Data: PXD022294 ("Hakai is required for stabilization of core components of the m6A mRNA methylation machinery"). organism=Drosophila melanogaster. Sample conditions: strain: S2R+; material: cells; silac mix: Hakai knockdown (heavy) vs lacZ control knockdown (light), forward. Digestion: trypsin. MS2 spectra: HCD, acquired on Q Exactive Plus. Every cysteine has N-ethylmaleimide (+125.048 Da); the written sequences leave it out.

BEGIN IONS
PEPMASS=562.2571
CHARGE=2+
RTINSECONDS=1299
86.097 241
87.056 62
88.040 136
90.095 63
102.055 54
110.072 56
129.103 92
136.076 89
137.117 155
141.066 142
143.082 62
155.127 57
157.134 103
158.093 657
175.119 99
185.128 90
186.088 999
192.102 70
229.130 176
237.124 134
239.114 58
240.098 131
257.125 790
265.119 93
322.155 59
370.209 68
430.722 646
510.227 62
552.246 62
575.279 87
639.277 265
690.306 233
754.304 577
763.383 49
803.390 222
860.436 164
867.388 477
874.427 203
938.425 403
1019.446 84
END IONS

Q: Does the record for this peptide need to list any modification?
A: Yes. On the peptide: oxidation on M9.

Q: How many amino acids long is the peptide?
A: 10 amino acid residues.

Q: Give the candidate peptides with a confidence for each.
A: NAALDSTEM(+15.99)R
Est. probability: 99%
Alternatives: none found

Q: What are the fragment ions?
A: 86.097: imm(L/I); 87.056: a1; 88.040: imm(D); 102.055: imm(E); 143.082: int(AA); 157.134: int(AL-28); 158.093: a2; 175.119: y1; 185.128: int(AL); 186.088: b2; 229.130: a3; 239.114: b3-18; 240.098: b3-17; 257.125: b3; 322.155: y2; 370.209: b4; 552.246: y4; 575.279: y5-64; 639.277: y5; 690.306: y6-64; 754.304: y6; 803.390: y7-64; 867.388: y7; 874.427: y8-64; 938.425: y8

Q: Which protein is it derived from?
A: Importin subunit alpha (Kap-alpha1, O76521), residues 11 to 20.

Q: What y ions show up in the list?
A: y1, y2, y4, y5, y6, y7 and y8.

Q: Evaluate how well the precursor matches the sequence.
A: From the calculated m/z, 562.2560, an error of +1.9 ppm follows.